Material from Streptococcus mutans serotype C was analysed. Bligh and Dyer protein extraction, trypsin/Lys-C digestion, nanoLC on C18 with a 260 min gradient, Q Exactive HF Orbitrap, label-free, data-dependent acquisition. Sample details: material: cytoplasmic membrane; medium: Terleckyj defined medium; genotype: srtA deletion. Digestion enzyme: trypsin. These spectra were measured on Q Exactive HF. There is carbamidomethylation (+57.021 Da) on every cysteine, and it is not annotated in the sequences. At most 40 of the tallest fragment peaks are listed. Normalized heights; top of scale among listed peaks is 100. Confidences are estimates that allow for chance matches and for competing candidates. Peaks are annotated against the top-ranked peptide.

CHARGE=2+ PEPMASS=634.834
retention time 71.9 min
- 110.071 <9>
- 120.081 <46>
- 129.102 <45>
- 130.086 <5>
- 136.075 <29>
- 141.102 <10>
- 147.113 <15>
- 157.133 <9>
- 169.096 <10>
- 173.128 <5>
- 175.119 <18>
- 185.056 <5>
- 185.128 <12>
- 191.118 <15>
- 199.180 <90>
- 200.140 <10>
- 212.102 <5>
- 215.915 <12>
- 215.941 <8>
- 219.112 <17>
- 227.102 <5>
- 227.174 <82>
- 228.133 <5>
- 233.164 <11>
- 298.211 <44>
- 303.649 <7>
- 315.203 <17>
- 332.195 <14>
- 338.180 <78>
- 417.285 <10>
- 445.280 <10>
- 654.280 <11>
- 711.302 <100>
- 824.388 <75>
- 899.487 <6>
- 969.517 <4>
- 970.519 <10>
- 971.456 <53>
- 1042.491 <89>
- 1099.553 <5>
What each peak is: immonium F = 120.081, immonium Y = 136.075, int LA-CO = 157.133, y(1) = 175.119, int LA = 185.128, int AF-CO = 191.118, a(2) = 199.180, int AF = 219.112, b(2) = 227.174, b(3) = 298.211, int LAF = 332.195, y(2) = 338.180, a(4) = 417.285, b(4) = 445.280, y(5) = 654.280, y(6) = 711.302, y(7) = 824.388, y(8) = 971.456, y(9) = 1042.491
Top hit: LLAFIGNSDYR
Conf.: very high, 99%
Modifications: none
Elemental formula: C58H89N15O17
Matched intensity: 79%
Cleavages seen: 7 of 10
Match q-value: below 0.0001
Neutral mass: 1267.653 Da
Residues whose order the peaks leave open: N7-D9